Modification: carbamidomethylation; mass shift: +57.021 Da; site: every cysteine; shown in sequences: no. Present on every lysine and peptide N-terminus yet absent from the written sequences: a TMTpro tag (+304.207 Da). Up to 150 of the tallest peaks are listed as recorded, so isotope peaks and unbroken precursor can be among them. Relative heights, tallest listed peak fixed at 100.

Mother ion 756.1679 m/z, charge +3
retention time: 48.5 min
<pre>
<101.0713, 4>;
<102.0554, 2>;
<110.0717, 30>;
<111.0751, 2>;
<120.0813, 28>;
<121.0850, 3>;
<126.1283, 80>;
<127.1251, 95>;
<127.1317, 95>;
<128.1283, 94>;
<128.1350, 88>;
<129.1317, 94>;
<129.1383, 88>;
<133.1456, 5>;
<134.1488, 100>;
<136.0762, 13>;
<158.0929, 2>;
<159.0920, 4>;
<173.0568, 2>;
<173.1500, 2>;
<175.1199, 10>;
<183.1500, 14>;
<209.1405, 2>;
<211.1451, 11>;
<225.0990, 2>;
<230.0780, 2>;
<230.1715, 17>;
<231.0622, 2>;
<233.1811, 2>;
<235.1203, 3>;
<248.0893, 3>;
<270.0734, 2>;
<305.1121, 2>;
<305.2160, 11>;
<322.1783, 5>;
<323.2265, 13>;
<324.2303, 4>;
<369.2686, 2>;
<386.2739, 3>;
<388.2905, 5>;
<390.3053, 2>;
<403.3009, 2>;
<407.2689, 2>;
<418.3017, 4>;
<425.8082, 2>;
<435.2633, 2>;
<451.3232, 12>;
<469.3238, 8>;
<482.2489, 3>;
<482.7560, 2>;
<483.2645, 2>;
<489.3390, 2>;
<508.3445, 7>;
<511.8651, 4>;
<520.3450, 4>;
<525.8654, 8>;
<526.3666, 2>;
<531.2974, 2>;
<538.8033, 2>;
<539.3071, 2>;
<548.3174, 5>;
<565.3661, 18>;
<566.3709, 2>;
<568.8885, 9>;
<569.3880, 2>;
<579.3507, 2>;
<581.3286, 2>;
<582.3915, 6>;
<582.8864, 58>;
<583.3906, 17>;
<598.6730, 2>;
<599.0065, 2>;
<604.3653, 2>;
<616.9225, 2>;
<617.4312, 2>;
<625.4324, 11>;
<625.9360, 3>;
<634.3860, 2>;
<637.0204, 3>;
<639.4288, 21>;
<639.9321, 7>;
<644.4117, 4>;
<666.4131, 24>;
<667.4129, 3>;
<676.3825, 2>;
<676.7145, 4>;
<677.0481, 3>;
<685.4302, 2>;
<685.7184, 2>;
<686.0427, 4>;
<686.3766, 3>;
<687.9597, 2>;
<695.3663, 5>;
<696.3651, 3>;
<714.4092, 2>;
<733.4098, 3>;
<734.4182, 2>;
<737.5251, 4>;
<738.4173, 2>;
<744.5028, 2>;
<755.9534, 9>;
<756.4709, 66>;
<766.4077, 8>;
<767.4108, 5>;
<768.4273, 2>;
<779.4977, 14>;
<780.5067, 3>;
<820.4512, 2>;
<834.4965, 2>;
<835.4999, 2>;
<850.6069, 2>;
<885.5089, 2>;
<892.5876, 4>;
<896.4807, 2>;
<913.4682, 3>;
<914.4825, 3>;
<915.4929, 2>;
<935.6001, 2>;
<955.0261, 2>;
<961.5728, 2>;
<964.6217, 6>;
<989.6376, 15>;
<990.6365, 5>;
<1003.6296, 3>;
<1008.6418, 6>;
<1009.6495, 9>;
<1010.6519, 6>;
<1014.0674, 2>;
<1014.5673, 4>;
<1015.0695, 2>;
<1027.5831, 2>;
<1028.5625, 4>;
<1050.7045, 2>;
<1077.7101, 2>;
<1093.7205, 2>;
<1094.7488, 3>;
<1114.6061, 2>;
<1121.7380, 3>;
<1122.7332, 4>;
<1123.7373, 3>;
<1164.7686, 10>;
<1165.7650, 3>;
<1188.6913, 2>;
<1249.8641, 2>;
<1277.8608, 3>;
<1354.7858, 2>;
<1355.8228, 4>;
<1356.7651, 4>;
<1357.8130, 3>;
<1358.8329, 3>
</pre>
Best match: KLSLNIPIITGGK
Estimated confidence: 0.99
Mods: only the fixed ones | Elemental formula: C86[13C]21H187N19[15N]6O26 | Precursor error: +9.4 ppm | Intensity explained: 67% | Source protein: Ras-specific guanine nucleotide-releasing factor 1 (Rasgrf1, P27671) | Residues whose order the peaks leave open: none
Matched peaks:
tag reporter 126.13
tag reporter 127.13
tag reporter 127.13
tag reporter 128.13
tag reporter 128.14
tag reporter 129.13
tag reporter 129.14
tag reporter 133.15
tag reporter 134.15
whole tag 305.22
int(IPI) 324.23
b1++ 369.27
b2++ 425.81
y1 451.32
b3++ 469.32
y2 508.34
b4++ 525.87
b4++ M+1 526.37
y3 565.37
y3 M+1 566.37
b5++ 582.89
b5++ M+1 583.39
b6++ 639.43
b6++ M+1 639.93
y4 666.41
y4 M+1 667.41
b7++ 687.96
b1 737.53
b8++ 744.50
y5 779.50
y5 M+1 780.51
b2 850.61
y6 892.59
y7 989.64
y7 M+1 990.64
b5 1164.77
b5 M+1 1165.77
a6 1249.86
b6 1277.86

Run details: Sample organism: Mus musculus. The sample: material: medial prefrontal cortex. Peptides were generated by digestion with trypsin. The experiment used Orbitrap Fusion Lumos as its mass spectrometer.